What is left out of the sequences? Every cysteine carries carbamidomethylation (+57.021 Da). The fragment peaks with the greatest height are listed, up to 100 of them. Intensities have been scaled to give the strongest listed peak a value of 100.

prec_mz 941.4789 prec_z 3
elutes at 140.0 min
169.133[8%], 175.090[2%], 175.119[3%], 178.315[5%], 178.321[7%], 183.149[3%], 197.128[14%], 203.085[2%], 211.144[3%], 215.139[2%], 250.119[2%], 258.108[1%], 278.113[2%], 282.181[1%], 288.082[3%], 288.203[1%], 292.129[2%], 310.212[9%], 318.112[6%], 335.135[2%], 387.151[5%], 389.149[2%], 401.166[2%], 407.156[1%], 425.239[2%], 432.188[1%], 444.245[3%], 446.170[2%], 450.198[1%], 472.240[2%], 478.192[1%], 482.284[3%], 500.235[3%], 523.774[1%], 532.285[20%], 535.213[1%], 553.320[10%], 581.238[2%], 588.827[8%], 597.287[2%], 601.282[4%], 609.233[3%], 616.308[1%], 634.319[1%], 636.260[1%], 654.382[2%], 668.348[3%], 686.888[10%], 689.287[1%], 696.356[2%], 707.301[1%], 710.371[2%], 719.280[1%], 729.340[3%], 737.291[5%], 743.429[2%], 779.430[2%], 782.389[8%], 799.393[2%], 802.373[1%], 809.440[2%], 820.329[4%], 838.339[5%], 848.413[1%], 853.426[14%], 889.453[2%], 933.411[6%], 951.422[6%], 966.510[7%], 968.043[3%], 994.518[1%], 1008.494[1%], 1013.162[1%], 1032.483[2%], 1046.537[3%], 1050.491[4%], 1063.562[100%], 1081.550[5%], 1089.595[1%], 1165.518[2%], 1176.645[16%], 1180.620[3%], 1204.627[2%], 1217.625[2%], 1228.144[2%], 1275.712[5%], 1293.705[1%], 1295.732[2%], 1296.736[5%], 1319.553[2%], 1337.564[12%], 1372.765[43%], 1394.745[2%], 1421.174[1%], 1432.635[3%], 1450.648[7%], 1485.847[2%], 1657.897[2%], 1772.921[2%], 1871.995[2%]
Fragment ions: 175.119 (y1), 288.203 (y2), 482.284 (y4), 553.320 (y5), 668.348 (y6), 782.389 (y7), 853.426 (y8), 966.510 (y9), 1063.562 (y10), 532.285 (y10^2), 1176.645 (y11), 588.827 (y11^2), 1275.712 (y12), 1372.765 (y13), 686.888 (y13^2), 1485.847 (y14), 743.429 (y14^2), 1657.897 (y16), 1772.921 (y17), 1871.995 (y18), 203.085 (b2), 318.112 (b3), 389.149 (b4), 446.170 (b5), 609.233 (b6), 737.291 (b7), 838.339 (b8), 951.422 (b9), 1050.491 (b10), 1165.518 (b11), 1337.564 (b13), 1450.648 (b14), 1046.537 (y10-17), 523.774 (y10-17^2), 1180.620 (y22-17^2), 719.280 (b7-18), 820.329 (b8-18), 933.411 (b9-18), 1032.483 (b10-18), 1319.553 (b13-18), 1432.635 (b14-18), 175.090 (a2), 581.238 (a6), 169.133 (int PV-28), 183.149 (int IP-28), 197.128 (int PV), 211.144 (int IP), 215.139 (int TI), 258.108 (int ADA), 282.181 (int PLA), 288.082 (int DGD), 292.129 (int YQ), 310.212 (int IPV), 387.151 (int VDGD), 401.166 (int DGDI), 407.156 (int DAGY), 425.239 (int DIPV), 450.198 (int GYQT)
Sequences that fit: {"MADAGYQTIVDGDIPVLPLANDAGHLR": "99%"}
PTMs: none
Molecular formula: C123H196N34O40S
Share of listed intensity explained: 82%
Order taken from the database: M1-A2, G12-D13, G24-H25

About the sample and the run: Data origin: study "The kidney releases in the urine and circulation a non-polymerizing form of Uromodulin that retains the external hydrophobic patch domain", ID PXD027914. The sample: organism: Homo sapiens; method: Orbitrap Fusion Lumos, trypsin digest, EThcD. The peptides come from proteins digested with trypsin. Ions fragmented via HCD.